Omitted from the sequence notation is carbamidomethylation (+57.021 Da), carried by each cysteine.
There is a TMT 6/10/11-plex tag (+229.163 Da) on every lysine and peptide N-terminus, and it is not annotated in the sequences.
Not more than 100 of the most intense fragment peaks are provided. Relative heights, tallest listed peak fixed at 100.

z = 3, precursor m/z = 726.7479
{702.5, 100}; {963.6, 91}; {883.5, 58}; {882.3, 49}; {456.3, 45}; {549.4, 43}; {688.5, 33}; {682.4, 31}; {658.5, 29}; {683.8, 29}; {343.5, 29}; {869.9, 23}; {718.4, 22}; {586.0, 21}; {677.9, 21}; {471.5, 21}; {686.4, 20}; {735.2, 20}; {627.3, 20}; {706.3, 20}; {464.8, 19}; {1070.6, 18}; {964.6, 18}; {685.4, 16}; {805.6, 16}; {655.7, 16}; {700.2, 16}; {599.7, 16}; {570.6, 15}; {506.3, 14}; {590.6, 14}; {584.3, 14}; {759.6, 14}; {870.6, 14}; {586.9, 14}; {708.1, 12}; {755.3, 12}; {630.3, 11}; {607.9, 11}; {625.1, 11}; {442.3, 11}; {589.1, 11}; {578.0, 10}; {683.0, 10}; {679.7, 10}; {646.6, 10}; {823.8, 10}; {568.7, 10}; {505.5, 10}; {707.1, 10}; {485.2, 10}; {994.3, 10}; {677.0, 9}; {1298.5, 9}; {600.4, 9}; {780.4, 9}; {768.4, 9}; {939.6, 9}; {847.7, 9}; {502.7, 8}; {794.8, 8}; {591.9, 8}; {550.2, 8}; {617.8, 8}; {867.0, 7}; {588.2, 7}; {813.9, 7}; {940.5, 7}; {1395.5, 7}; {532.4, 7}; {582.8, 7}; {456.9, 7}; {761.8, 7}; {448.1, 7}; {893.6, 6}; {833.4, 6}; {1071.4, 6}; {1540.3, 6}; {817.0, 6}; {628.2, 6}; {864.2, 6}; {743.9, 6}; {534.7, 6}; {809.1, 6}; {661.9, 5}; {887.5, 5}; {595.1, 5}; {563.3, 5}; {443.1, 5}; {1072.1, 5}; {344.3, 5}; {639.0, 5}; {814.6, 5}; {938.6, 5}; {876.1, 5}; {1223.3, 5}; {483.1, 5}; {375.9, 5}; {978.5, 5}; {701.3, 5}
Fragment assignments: y7 (883.5); y7^2 (442.3); y12 (1395.5); b2 (686.4); b4^2 (456.3); b6^2 (549.4); b7^2 (600.4); b12^2 (869.9); y9-H2O^2 (532.4); y10-H3PO4 (1070.6); b4-H2O (893.6); a2 (658.5); y10-H3PO4 iso1 (1071.4)
Putative peptide: KVPQVSTPTLVEVS(ph)R (prob. 0.50) or KVPQVST(ph)PTLVEVSR (prob. 0.30) or KVPQVSTPT(ph)LVEVSR (prob. 0.15)
The site of the modification is ambiguous.
From protein: Albumin (ALB, P02768)
Protein's organism: Homo sapiens
Measured neutral mass: 2177.222 Da

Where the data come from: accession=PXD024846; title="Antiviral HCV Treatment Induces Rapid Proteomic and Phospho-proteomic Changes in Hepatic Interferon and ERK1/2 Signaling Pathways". Material from Homo sapiens was analysed. Sample details: material: liver biopsy; clinical group: chronic hepatitis C virus infection; treatment: before and after direct-acting antiviral therapy mixed in TMT plex. MS instrument: Orbitrap Fusion. Expect fragment mass errors of up to 0.5 m/z.